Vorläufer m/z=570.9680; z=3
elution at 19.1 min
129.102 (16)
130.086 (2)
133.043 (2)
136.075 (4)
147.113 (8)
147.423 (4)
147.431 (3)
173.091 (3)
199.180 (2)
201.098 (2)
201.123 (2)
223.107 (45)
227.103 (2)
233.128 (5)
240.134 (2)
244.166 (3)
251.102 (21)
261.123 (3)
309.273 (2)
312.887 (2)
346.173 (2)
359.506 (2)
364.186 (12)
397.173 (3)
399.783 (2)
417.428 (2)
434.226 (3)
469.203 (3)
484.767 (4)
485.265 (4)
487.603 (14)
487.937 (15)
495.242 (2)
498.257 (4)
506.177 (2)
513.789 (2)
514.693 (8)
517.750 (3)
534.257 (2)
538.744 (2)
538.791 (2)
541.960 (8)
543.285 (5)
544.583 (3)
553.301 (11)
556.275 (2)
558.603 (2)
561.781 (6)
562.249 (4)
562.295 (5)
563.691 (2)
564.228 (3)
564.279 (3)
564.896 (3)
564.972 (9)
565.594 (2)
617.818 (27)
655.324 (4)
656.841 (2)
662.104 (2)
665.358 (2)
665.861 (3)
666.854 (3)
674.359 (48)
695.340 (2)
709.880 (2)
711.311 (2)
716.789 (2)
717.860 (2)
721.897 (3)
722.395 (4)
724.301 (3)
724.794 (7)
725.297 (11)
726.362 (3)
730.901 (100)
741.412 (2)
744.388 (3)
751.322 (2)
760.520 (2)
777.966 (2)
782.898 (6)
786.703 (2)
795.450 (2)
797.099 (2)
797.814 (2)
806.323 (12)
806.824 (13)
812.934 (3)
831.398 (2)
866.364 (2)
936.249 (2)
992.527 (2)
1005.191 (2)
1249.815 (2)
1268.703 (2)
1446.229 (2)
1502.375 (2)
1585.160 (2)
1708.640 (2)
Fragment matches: 129.102 [y1-H2O] | 130.086 [y1-NH3] | 136.075 [immonium Y] | 147.113 [y1] | 223.107 [a2] | 251.102 [b2] | 346.173 [b3-H2O] | 364.186 [b3] | 434.226 [y4] | 484.767 [y8^2] | 485.265 [y8^2 M+1] | 487.603 [y12^3] | 487.937 [y12^3 M+1] | 541.960 [y13^3] | 553.301 [y9^2] | 562.295 [b9-NH3^2] | 617.818 [y10^2] | 665.358 [y11-H2O^2] | 665.861 [y11-H2O^2 M+1] | 674.359 [y11^2] | 721.897 [y12-H2O^2] | 722.395 [y12-NH3^2] | 730.901 [y12^2] | 782.898 [b13^2]
Proposed peptide: SYLIEHQRIHTGEK, probability 0.99
Modifications: none
Chemical formula: C75H119N23O23
Theoretical neutral mass: 1709.8849 Da
Observed mass: 1709.882 Da
Residues whose order the peaks leave open: Q7-H10, T11-E13

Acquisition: Sample conditions: run type: standard. The fragments were produced by HCD. Material: synthetic peptides.